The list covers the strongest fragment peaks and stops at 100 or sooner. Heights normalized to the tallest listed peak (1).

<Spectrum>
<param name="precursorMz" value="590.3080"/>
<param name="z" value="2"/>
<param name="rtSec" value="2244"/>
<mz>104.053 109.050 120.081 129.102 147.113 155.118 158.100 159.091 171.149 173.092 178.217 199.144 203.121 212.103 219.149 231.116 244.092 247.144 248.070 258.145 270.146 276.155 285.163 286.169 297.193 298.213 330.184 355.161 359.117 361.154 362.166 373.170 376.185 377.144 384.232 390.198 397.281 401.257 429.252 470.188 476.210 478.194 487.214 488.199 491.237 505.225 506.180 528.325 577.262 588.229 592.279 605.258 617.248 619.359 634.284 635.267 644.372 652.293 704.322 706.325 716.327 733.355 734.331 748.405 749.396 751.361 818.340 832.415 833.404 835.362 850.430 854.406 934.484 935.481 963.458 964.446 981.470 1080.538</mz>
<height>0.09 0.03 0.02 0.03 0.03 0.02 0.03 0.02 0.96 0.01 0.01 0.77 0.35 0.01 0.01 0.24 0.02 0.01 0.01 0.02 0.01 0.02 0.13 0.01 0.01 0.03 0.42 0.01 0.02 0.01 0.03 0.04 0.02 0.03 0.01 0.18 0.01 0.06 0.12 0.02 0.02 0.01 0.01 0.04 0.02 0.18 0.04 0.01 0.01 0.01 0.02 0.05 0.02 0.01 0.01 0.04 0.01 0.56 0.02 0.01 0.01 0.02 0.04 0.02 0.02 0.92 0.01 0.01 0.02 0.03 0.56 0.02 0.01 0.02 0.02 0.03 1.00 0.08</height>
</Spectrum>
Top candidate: VVMVVFDNEK (99%)
Precursor error: +0.8 ppm
Explained intensity: 91%
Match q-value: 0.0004
Cleavage: one end was not made by the enzyme
Order not fixed by the main ion series: none
Peak labels: immonium M at 104.05 | immonium F at 120.08 | y1-H2O at 129.10 | y1 at 147.11 | a2 at 171.15 | b2 at 199.14 | internal-VM-CO at 203.12 | internal-VF-CO at 219.15 | internal-VM at 231.12 | internal-NE at 244.09 | internal-VF at 247.14 | y2-H2O at 258.15 | y2 at 276.16 | b3 at 330.18 | internal-DNE at 359.12 | internal-VFD at 362.17 | y3-NH3 at 373.17 | y6^2 at 376.19 | internal-FDN at 377.14 | y3 at 390.20 | a4 at 401.26 | b4 at 429.25 | internal-VFDN at 476.21 | y4-H2O at 487.21 | y4-NH3 at 488.20 | y8^2 at 491.24 | y4 at 505.23 | internal-FDNE at 506.18 | b5 at 528.33 | y5-H2O at 634.28 | y5-NH3 at 635.27 | y5 at 652.29 | y6-H2O at 733.36 | y6-NH3 at 734.33 | y6 at 751.36 | y7-H2O at 832.42 | y7-NH3 at 833.40 | y7 at 850.43 | y8-H2O at 963.46 | y8-NH3 at 964.45 | y8 at 981.47 | y9 at 1080.54

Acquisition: Sample details: run type: standard; material: synthetic tryptic peptide pool. Tandem mass spectra were obtained on Orbitrap Fusion ETD by means of HCD fragmentation. Material: synthetic peptides.